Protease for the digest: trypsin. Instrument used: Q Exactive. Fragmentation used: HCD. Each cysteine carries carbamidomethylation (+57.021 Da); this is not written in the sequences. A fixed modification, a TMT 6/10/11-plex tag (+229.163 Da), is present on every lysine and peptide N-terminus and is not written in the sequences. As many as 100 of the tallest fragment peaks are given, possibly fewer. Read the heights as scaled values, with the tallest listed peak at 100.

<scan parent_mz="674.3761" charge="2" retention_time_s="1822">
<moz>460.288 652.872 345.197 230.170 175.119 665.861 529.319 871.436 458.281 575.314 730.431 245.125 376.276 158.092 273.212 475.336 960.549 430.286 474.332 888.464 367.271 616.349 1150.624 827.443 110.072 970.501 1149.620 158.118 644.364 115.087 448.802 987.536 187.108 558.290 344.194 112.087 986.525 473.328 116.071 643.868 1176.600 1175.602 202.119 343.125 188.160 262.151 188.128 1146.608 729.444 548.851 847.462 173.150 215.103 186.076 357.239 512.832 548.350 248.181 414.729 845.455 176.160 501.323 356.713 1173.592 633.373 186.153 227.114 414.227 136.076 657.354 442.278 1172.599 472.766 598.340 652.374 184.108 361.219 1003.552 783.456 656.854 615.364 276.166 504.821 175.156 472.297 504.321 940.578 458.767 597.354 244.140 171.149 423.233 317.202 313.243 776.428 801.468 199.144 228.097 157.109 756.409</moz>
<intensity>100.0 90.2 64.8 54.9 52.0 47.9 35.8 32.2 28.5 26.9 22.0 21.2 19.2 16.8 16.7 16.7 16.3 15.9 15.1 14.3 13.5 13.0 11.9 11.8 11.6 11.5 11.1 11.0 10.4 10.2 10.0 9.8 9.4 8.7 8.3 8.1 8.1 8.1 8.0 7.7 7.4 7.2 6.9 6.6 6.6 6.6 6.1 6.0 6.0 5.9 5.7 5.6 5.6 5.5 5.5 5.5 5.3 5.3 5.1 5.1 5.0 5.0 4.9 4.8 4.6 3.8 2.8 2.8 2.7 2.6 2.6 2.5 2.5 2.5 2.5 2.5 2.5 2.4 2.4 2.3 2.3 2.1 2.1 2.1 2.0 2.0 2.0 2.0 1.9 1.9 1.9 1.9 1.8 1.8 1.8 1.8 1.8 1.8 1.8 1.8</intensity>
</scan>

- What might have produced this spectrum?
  {"DLASR[+0.9840]DVVSR": 0.90}

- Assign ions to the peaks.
  y(4)	460.288
b(1)	345.197
whole tag	230.170
y(1)	175.119
precursor-NH3++	665.861
b(3)	529.319
b(6)-NH3	871.436
b(2)	458.281
y(5)	575.314
y(2)-NH3	245.125
y(1)-NH3	158.092
a(2)	430.286
b(6)	888.464
b(4)	616.349
b(7)-NH3	970.501
b(7)	987.536
internal-VS	187.108
y(5)-NH3	558.290
y(3)-NH3	344.194
imm. R-NH3	112.087
y(9)-NH3	986.525
y(2)	262.151
internal-DV	215.103
a(3)	501.323
y(4)-H2O	442.278
b(4)-H2O	598.340
y(3)	361.219
y(9)	1003.552
y(2)-H2O	244.140
internal-VV-CO	171.149
a(1)	317.202
internal-VV	199.144
y(1)-H2O	157.109
b(5)-NH3	756.409